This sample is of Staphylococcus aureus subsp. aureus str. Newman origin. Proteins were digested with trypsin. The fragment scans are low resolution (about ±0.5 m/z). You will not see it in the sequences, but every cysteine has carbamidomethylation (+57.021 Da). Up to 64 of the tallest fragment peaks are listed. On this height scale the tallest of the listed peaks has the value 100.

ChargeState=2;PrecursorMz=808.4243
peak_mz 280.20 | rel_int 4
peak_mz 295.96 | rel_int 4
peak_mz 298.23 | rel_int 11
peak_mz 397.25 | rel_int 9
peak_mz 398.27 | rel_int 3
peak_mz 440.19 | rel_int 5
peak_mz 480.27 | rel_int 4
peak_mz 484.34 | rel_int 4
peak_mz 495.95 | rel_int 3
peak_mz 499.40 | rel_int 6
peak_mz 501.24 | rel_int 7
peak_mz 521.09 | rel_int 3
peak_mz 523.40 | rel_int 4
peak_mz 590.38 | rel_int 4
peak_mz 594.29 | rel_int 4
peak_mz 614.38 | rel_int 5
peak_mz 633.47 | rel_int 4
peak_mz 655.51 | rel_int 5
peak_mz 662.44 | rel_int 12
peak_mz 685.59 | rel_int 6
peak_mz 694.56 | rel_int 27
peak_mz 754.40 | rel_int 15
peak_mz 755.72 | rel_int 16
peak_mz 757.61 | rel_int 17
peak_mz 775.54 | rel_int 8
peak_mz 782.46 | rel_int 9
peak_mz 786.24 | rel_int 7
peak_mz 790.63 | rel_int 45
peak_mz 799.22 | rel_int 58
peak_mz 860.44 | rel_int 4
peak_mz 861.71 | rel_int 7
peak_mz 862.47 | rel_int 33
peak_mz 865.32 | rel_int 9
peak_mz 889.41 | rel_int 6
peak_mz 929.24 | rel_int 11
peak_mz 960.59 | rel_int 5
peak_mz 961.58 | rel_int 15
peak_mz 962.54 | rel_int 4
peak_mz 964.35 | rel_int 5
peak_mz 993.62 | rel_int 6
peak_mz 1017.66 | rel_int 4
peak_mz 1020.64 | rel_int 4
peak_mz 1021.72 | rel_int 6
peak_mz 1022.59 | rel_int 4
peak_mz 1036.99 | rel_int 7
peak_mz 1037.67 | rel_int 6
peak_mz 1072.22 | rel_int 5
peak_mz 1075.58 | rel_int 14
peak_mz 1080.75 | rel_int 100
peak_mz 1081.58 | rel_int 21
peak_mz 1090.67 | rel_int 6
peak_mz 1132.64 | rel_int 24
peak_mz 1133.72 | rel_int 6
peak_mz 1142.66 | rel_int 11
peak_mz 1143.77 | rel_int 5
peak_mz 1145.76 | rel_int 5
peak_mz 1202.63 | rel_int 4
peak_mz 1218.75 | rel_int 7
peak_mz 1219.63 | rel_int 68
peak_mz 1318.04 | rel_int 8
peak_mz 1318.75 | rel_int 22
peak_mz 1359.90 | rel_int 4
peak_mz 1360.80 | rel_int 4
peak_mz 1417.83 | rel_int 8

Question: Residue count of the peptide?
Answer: The peptide has 15 residues.

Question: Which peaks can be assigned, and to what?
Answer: y11 = 1219.63; prec-H2O 2+ = 799.22; y7 = 862.47; y10 = 1132.64; y12 = 1318.75; y8 = 961.58; b8 = 754.40; y9 = 1075.58; y5 = 662.44; b3 = 298.23; b4 = 397.25; y6 = 775.54; y13 = 1417.83; y10 13C = 1133.72; y4 = 499.40; b7 = 655.51; y11-NH3 = 1202.63; b6-H2O = 523.40; y8 13C = 962.54; b5 = 484.34; b3-H2O = 280.20; b4 13C = 398.27

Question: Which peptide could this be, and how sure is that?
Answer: TPVVSGNVSLYNETK[+8.0142] 0.99

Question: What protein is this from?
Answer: Phosphoribosylformylglycinamidine synthase subunit PurL (purL, A6QFS7), residues 527 to 541.